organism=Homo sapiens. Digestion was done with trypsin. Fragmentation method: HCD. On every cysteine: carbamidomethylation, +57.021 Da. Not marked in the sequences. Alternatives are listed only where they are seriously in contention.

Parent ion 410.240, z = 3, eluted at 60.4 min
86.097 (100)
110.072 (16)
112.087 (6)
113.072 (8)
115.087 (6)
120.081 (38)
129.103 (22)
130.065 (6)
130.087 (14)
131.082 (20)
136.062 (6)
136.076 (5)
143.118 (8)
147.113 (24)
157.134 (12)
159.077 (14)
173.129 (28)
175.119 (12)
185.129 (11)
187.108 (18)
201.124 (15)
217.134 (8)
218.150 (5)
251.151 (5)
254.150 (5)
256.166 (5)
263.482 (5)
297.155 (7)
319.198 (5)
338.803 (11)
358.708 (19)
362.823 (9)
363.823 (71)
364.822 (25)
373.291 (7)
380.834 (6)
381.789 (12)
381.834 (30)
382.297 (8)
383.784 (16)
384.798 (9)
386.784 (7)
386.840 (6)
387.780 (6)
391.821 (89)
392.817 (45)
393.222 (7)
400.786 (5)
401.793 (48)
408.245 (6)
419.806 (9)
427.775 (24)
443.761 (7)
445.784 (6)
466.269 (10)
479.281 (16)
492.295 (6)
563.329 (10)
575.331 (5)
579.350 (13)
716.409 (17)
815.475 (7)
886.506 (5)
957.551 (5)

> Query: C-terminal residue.
Lysine (K).

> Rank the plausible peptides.
ASLAAVHLFTAK [confident, 99%]

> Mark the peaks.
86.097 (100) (imm(L/I))
110.072 (16) (imm(H))
112.087 (6) (none)
113.072 (8) (none)
115.087 (6) (none)
120.081 (38) (imm(F))
129.103 (22) (y1-H2O)
130.065 (6) (none)
130.087 (14) (y1-NH3)
131.082 (20) (a2)
136.062 (6) (none)
136.076 (5) (none)
143.118 (8) (none)
147.113 (24) (y1)
157.134 (12) (none)
159.077 (14) (b2)
173.129 (28) (none)
175.119 (12) (none)
185.129 (11) (none)
187.108 (18) (none)
201.124 (15) (y2-NH3)
217.134 (8) (none)
218.150 (5) (y2)
251.151 (5) (none)
254.150 (5) (b3-H2O)
256.166 (5) (int LAA)
263.482 (5) (none)
297.155 (7) (none)
319.198 (5) (y3)
338.803 (11) (none)
358.708 (19) (y6++)
362.823 (9) (none)
363.823 (71) (none)
364.822 (25) (none)
373.291 (7) (none)
380.834 (6) (none)
381.789 (12) (none)
381.834 (30) (none)
382.297 (8) (none)
383.784 (16) (none)
384.798 (9) (none)
386.784 (7) (none)
386.840 (6) (none)
387.780 (6) (none)
391.821 (89) (none)
392.817 (45) (none)
393.222 (7) (none)
400.786 (5) (none)
401.793 (48) (none)
408.245 (6) (y7++)
419.806 (9) (none)
427.775 (24) (none)
443.761 (7) (y8++)
445.784 (6) (none)
466.269 (10) (y4)
479.281 (16) (y9++)
492.295 (6) (none)
563.329 (10) (none)
575.331 (5) (none)
579.350 (13) (y5)
716.409 (17) (y6)
815.475 (7) (y7)
886.506 (5) (none)
957.551 (5) (y9)

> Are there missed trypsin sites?
No site was missed.

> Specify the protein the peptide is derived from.
Vacuolar protein sorting-associated protein 51 homolog (VPS51, Q9UID3), residues 459 to 470.